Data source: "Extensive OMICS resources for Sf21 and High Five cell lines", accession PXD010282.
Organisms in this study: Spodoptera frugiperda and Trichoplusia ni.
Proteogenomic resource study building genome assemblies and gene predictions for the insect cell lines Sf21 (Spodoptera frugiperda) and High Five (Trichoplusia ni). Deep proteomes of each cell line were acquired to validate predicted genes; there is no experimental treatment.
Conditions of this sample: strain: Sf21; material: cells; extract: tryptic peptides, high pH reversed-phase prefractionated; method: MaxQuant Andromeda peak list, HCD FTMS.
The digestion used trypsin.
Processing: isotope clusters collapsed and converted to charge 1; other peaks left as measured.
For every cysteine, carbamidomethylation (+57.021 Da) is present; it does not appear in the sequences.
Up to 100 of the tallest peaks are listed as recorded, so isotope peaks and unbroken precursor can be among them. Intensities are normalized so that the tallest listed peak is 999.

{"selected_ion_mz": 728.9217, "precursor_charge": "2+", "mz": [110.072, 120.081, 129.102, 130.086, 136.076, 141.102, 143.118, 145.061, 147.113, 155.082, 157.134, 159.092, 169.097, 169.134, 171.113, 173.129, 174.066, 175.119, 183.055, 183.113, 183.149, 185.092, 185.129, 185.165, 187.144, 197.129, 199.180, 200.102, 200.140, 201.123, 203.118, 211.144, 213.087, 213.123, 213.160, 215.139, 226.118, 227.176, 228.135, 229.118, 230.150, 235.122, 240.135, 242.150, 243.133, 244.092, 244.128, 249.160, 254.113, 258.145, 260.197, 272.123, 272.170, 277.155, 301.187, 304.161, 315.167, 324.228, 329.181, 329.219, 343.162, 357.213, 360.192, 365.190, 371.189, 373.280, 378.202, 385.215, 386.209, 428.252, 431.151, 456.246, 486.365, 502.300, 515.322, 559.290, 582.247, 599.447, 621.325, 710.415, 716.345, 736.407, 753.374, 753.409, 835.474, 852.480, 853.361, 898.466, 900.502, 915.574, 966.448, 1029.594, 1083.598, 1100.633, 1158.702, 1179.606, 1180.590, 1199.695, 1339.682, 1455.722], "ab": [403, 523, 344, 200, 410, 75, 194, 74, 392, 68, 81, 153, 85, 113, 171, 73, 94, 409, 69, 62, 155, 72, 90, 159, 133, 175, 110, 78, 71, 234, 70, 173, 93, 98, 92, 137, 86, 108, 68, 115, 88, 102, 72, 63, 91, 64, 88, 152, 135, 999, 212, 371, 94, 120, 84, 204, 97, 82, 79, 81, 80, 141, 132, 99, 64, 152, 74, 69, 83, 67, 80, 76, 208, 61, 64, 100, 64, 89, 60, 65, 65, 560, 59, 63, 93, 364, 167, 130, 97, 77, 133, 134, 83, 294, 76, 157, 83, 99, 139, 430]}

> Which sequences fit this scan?
SGIVANSNDILLLK
Probability correct: 99%
Competing matches: n/a

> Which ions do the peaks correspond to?
y1: 147.113
y2: 260.197
y3: 373.280
y4: 486.365
y5: 599.447
y9: 1029.594
y10: 1100.633
y11: 1199.695
b2: 145.061
b3: 258.145
b4: 357.213
b5: 428.252
y1-H2O: 129.102
y1-NH3: 130.086
y10-NH3: 1083.598
b3-H2O: 240.135
a3: 230.150
a4: 329.219
int(NDI): 343.162
int(NSND): 431.151
int(NDIL): 456.246

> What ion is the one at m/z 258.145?
Peak m/z 258.145 -> b3: the first 3 residues (SGI), charge 1+.

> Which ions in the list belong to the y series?
y1, y2, y3, y4, y5, y9, y10 and y11.